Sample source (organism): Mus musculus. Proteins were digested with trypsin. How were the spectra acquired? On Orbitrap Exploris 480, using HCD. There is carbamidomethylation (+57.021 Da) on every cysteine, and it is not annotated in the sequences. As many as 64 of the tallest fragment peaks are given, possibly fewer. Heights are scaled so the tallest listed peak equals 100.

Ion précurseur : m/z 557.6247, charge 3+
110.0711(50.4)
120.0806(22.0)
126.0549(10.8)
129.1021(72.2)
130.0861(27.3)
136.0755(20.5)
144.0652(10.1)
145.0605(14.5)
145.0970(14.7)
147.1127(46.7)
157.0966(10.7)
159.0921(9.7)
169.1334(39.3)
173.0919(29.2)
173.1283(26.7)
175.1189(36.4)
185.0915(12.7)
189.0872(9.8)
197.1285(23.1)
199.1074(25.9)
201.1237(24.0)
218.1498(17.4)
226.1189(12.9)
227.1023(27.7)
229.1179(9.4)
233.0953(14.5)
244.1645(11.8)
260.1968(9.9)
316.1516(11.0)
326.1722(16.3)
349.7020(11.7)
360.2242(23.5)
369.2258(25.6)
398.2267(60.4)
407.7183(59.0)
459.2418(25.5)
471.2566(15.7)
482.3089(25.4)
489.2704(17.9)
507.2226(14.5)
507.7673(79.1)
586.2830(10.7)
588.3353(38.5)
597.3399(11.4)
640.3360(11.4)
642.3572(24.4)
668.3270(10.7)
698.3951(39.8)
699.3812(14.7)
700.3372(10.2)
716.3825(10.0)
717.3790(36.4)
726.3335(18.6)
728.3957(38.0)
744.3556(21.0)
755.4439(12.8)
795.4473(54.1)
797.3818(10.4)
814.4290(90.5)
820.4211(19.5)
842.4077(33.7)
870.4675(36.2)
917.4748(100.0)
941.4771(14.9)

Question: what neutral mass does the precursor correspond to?
(m/z − 1.00728) × 3 = 1669.852 Da.

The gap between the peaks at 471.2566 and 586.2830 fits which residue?
Observed 115.0264, residue mass 115.0269, matched to aspartate (D).

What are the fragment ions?
y1 +K at 147.11, y4 +GGV at 360.22, y5 +E at 489.27, y6 +V at 588.34, y7 +E at 717.38, y8 +P at 814.43, y8^2 at 407.72, b5 at 471.26, b6 +D at 586.28, b8 +AS at 744.36, y1-H2O at 129.10, y1-NH3 at 130.09, b3-H2O^2 at 120.08, b8-H2O at 726.33, internal-PEV at 326.17

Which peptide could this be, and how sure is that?
GKADVDASLPEVEGGVK
Est. probability: 99%

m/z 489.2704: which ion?
That's y5 at m/z 489.2704, in other words the last 5 residues (EGGVK), charge 1+.

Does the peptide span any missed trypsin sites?
The count is 1, after K2.

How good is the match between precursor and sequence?
The mass error is 0.0 ppm, as the calculated m/z is 557.6247.